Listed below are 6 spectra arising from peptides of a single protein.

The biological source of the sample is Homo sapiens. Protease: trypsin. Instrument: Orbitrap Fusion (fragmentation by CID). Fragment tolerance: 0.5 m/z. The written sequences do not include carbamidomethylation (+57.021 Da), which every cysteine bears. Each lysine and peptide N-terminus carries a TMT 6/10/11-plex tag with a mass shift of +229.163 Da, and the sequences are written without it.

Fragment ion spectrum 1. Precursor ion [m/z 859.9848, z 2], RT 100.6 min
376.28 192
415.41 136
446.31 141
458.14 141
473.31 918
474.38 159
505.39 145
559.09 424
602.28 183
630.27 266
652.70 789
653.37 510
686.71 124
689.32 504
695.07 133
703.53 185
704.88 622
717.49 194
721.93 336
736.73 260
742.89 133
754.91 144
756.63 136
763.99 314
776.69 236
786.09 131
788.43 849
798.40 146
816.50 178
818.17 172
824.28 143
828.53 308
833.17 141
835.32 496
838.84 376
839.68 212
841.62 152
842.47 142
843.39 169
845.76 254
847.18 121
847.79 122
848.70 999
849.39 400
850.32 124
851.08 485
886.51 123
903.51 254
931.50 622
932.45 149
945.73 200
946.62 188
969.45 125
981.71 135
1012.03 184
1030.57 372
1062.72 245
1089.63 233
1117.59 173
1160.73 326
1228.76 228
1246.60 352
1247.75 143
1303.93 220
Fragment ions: {"376.28": "y1", "473.31": "y2", "602.28": "y3", "689.32": "y4", "788.43": "y5", "903.51": "y6", "1089.63": "y8", "1160.73": "y9", "630.27": "b4", "717.49": "b5", "816.50": "b6", "931.50": "b7", "1030.57": "b8", "1117.59": "b9", "1246.60": "b10", "798.40": "b6-18", "851.08": "parent-18(2+)", "474.38": "y2+i", "932.45": "b7+i", "1247.75": "b10+i"}
Matches: {"SIEASVDVSEPK": 0.99}

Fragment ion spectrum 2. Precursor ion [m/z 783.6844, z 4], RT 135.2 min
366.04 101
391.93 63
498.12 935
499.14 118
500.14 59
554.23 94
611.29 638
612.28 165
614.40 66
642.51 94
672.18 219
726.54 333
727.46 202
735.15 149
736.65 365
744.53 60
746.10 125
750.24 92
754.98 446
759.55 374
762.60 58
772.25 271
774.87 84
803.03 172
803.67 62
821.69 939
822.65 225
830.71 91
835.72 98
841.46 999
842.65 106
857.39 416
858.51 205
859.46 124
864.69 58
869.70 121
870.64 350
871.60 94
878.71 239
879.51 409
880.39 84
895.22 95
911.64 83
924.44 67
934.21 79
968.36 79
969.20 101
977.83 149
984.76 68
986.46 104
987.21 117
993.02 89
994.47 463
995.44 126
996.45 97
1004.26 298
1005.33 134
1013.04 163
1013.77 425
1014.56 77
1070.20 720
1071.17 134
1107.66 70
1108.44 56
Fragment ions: {"498.12": "y4", "611.29": "y5", "726.54": "y6", "857.39": "y7", "994.47": "y8", "1107.66": "y9", "746.10": "y13(2+)", "754.98": "y18(3+)", "642.51": "b4", "672.18": "b8(2+)", "736.65": "b9(2+)", "821.69": "b11(2+)", "934.21": "b13(2+)", "977.83": "b14(2+)", "1013.04": "b15(2+)", "803.03": "b18(3+)", "841.46": "b19(3+)", "1004.26": "b15-18(2+)", "554.23": "y9(2+) or y15(3+)", "499.14": "y4+i", "612.28": "y5+i", "727.46": "y6+i", "858.51": "y7+i", "995.44": "y8+i"}
Matches: {"LSLVLDKDEVAPQSAIHMDLPPER": 0.99}

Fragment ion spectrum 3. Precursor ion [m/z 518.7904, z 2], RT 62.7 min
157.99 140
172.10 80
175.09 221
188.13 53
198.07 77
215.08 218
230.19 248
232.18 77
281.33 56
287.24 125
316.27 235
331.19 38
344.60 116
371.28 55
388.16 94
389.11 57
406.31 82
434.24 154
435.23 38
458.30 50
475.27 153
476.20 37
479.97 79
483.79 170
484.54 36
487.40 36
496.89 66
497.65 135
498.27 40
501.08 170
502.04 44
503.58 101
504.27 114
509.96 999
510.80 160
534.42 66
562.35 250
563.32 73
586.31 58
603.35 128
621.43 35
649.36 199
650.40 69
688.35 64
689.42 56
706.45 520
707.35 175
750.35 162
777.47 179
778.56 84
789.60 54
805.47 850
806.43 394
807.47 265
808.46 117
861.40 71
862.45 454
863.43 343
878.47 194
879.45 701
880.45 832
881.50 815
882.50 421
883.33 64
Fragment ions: {"175.09": "y1", "232.18": "y2", "331.19": "y3", "388.16": "y4", "475.27": "y5", "603.35": "y6", "750.35": "y7", "287.24": "b1", "434.24": "b2", "562.35": "b3", "649.36": "b4", "706.45": "b5", "805.47": "b6", "862.45": "b7", "157.99": "y1-17", "215.08": "y2-17", "371.28": "y4-17", "458.30": "y5-17", "586.31": "y6-17", "688.35": "b5-18", "406.31": "a2", "534.42": "a3", "621.43": "a4", "777.47": "a6", "509.96": "parent-18(2+)", "435.23": "b2+i", "476.20": "y5+i", "563.32": "b3+i", "650.40": "b4+i", "707.35": "b5+i", "806.43": "b6+i"}
Matches: {"GFQSGVGR": 0.99}

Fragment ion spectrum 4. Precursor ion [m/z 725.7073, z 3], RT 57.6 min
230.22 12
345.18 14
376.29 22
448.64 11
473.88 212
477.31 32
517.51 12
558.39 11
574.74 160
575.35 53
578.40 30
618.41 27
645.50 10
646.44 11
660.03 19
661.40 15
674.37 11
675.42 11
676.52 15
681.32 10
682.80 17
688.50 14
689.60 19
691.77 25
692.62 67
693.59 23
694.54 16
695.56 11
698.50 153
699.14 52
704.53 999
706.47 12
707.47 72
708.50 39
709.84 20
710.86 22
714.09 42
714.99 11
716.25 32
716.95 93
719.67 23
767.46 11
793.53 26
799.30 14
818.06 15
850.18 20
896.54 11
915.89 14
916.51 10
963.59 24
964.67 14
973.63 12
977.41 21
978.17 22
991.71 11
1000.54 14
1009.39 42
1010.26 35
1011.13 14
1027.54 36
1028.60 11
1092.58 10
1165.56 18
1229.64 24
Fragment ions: {"376.29": "y1", "477.31": "y2", "578.40": "y3", "793.53": "y5", "1027.54": "y7", "1229.64": "y9", "473.88": "b4(2+)", "574.74": "b6(2+)", "618.41": "b7(2+)", "691.77": "b8(2+)", "850.18": "b11(2+)", "1028.60": "y7+i"}
Matches: {"DKEDSDSM[Oxidation]TNTTK": 0.99}

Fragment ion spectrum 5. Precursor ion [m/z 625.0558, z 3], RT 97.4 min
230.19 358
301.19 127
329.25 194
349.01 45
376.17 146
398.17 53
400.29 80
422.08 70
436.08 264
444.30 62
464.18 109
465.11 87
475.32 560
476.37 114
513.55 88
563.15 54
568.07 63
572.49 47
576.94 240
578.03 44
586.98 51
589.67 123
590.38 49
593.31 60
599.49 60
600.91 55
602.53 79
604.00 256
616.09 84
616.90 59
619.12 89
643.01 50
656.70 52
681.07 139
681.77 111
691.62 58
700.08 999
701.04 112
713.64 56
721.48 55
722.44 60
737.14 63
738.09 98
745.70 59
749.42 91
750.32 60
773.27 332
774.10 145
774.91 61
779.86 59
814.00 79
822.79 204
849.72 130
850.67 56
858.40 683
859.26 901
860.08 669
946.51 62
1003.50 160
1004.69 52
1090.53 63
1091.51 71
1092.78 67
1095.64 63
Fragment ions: {"376.17": "y1", "475.32": "y2", "590.38": "y3", "721.48": "y4", "946.51": "y6", "1003.50": "y7", "681.07": "y8(2+)", "773.27": "y10(2+)", "329.25": "b1", "400.29": "b2", "436.08": "b4(2+)", "464.18": "b5(2+)", "576.94": "b7(2+)", "700.08": "b9(2+)", "749.42": "b10(2+)", "301.19": "a1", "619.12": "parent-18(3+)", "476.37": "y2+i", "1004.69": "y7+i"}
Matches: {"VALKGPQMDVK": 0.99}

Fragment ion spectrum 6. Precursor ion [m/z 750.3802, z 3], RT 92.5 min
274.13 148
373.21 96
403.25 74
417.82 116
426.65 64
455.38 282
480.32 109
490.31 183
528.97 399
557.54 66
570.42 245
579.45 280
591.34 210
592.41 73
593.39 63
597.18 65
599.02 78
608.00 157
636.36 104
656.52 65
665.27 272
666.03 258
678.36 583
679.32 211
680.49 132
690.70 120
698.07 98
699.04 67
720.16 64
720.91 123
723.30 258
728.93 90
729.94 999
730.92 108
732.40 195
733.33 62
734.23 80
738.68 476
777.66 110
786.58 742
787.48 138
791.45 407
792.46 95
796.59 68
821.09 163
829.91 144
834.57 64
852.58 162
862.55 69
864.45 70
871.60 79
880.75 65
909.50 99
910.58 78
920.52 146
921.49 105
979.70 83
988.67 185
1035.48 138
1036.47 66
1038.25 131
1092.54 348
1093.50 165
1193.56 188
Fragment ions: {"274.13": "y2", "403.25": "y3", "490.31": "y4", "591.34": "y5", "678.36": "y6", "791.45": "y7", "920.52": "y8", "1035.48": "y9", "1092.54": "y10", "1193.56": "y11", "597.18": "y11(2+)", "636.36": "y18(3+)", "480.32": "b2", "852.58": "b6", "909.50": "b7", "455.38": "b7(2+)", "528.97": "b8(2+)", "579.45": "b9(2+)", "608.00": "b10(2+)", "665.27": "b11(2+)", "729.94": "b12(2+)", "786.58": "b13(2+)", "829.91": "b14(2+)", "880.75": "b15(2+)", "988.67": "b17(2+)", "1038.25": "b18(2+)", "834.57": "b6-18", "570.42": "b9-18(2+)", "599.02": "b10-18(2+)", "656.52": "b11-18(2+)", "720.91": "b12-18(2+)", "777.66": "b13-18(2+)", "821.09": "b14-18(2+)", "871.60": "b15-18(2+)", "979.70": "b17-18(2+)", "592.41": "y5+i", "679.32": "y6+i", "792.46": "y7+i", "921.49": "y8+i", "1036.47": "y9+i", "1093.50": "y10+i"}
Matches: {"LHLSTAGM[Oxidation]TGDELSTSEVR": 0.99}

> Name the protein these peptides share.
Protein AHNAK2 (AHNAK2, Q8IVF2).